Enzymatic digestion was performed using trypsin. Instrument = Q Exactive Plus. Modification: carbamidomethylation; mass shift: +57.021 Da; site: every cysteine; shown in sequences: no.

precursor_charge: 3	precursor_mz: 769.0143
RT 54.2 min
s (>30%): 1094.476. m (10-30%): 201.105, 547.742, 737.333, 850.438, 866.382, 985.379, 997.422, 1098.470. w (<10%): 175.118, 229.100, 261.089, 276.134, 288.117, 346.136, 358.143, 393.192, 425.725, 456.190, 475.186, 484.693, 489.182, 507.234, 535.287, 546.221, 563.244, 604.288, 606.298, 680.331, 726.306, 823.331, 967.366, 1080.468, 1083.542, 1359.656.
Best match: QFSEAYDSGLIPMEMVNSMR
Posterior probability: 99%
Lower-ranked matches: none
Molecular formula: C98H153N25O33S3
Monoisotopic mass: 2304.0225 Da
Precursor mass error: -0.6 ppm
Explained intensity: 91%
Backbone bonds with an ion: 13 of 19
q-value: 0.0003
Interpreted peaks:
175.118	y1
393.192	y3
507.234	y4
606.298	y5
737.333	y6
866.382	y7
997.422	y8
1094.476	y9
547.742	y9^2
604.288	y10^2
276.134	b2
563.244	b5
726.306	b6
985.379	b9
1098.470	b10
1359.656	y12-18
680.331	y12-18^2
346.136	b3-17
475.186	b4-17
546.221	b5-17
823.331	b7-18
967.366	b9-18
1080.468	b10-18
201.105	PM-28 internal
229.100	PM internal
261.089	ME internal
288.117	SEA internal
358.143	PME internal
489.182	PMEM internal